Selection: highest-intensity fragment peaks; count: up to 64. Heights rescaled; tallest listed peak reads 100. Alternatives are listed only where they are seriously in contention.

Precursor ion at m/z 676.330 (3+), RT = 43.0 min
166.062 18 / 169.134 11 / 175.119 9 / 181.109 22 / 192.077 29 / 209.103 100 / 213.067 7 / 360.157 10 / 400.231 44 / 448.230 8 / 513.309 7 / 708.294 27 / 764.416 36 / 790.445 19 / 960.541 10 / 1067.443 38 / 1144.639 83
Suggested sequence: YRGDSEPFDPVGGHIPGAR
Confidence: good, 90%
Modifications: none
Calculated monoisotopic mass: 2025.9657 Da
Explained intensity: 39%
Backbone bonds with an ion: 6 of 18
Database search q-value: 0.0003
Neutral mass: 2025.968 Da
Residues whose order the peaks leave open: Y1-E6, P7-D9, P10-V11, G12-H14, P16-A18
Peak annotations:
166.062 18 <none> / 169.134 11 <none> / 175.119 9 <y1> / 181.109 22 <none> / 192.077 29 <none> / 209.103 100 <none> / 213.067 7 <none> / 360.157 10 <int(PFD)> / 400.231 44 <y4> / 448.230 8 <int(PVGGH)> / 513.309 7 <y5> / 708.294 27 <b6> / 764.416 36 <y8> / 790.445 19 <none> / 960.541 10 <y10> / 1067.443 38 <b9> / 1144.639 83 <none>

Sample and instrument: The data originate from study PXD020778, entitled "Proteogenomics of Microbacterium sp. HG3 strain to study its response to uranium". Source species: Microbacterium sp. Recorded for this sample: strain: HG3. Proteins were digested with trypsin. Run on Q Exactive HF.